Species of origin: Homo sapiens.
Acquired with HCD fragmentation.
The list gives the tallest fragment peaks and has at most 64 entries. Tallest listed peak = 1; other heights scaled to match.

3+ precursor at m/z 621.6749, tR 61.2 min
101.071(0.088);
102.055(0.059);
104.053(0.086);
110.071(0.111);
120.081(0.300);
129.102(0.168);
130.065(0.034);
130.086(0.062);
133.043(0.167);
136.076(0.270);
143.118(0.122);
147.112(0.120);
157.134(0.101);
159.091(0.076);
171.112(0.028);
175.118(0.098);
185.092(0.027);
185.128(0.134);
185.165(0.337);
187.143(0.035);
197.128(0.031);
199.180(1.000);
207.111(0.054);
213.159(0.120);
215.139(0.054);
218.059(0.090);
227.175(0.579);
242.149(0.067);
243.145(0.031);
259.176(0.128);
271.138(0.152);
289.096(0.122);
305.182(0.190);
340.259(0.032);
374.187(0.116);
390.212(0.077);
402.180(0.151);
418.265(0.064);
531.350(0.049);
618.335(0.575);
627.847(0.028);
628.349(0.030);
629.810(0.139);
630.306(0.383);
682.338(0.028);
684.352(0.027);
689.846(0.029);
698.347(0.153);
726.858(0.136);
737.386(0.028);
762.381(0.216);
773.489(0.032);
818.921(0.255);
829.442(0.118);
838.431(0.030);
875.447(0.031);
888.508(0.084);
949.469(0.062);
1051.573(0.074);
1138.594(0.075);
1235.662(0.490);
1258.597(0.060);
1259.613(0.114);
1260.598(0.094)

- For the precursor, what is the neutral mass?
  Subtract 1.00728 from the m/z and multiply the result by 3: 1862.003 Da.

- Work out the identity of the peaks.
    133.043 immonium C(cam)
  136.076 immonium Y
  157.134 int(LA-CO)
  185.092 int(PS)
  185.128 int(LA)
  199.180 a2
  218.059 int(GC(cam))
  227.175 b2
  242.149 int(LAG)
  243.145 y2-H2O
  289.096 int(AGC(cam))
  340.259 b3
  402.180 int(LAGC(cam))
  618.335 y11^2+
  628.349 b6
  689.846 y12-NH3^2+
  698.347 y12^2+
  726.858 y13^2+
  762.381 y14^2+
  773.489 y7
  818.921 y15^2+
  888.508 y8
  1051.573 y9
  1138.594 y10
  1235.662 y11

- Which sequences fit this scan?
  ILLAGC(cam)PSYDKLLSAKN
Conf.: 99%
Alternative assignments: none in contention

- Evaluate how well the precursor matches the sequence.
  Calc. m/z 621.6730, error +3.1 ppm.